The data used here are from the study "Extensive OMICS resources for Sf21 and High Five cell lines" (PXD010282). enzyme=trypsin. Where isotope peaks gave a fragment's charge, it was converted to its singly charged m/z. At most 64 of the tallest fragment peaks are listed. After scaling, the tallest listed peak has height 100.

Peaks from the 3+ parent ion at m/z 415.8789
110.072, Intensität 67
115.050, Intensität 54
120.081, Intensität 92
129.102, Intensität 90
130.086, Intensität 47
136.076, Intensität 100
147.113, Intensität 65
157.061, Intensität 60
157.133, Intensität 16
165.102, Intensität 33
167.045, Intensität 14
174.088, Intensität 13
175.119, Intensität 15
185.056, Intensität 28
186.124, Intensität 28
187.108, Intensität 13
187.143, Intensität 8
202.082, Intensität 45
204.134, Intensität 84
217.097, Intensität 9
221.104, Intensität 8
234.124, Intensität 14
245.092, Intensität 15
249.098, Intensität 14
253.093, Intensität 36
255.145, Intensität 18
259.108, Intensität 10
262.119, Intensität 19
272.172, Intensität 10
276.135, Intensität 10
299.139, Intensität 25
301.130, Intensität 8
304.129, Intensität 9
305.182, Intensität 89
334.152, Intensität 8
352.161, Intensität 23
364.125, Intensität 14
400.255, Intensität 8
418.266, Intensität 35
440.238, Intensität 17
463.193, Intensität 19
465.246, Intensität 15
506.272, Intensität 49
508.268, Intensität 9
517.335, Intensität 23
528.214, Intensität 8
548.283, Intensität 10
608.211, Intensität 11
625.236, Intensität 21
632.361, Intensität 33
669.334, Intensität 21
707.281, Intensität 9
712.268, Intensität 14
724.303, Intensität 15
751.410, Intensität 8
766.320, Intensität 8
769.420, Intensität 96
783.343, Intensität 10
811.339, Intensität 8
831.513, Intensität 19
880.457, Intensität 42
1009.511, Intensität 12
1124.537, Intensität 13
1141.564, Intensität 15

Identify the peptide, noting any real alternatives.
  SNFQHDVLTGK - 99%

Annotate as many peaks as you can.
y7 769.42; imm. F 120.08; y1-18 129.10; y3 305.18; y2 204.13; imm. H 110.07; y1 147.11; y1-17 130.09; b2 202.08; y8-17 880.46; int. HD 253.09; y4 418.27; y6 632.36; b2-17 185.06; y2-18 186.12; int. HDV 352.16; y5 517.34; int. NF 262.12; y8-18^2+ 440.24; y10-17 1141.56; int. HDVL 465.25; int. NF-28 234.12; b6-17 712.27; y2-17 187.11; a2 174.09; int. FQ 276.14; y4-18 400.26; b7-17 811.34; y7-18 751.41

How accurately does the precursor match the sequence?
Referenced to the computed m/z of 415.8789, the error is -0.1 ppm.

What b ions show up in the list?
b2.

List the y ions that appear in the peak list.
y1, y2, y3, y4, y5, y6 and y7.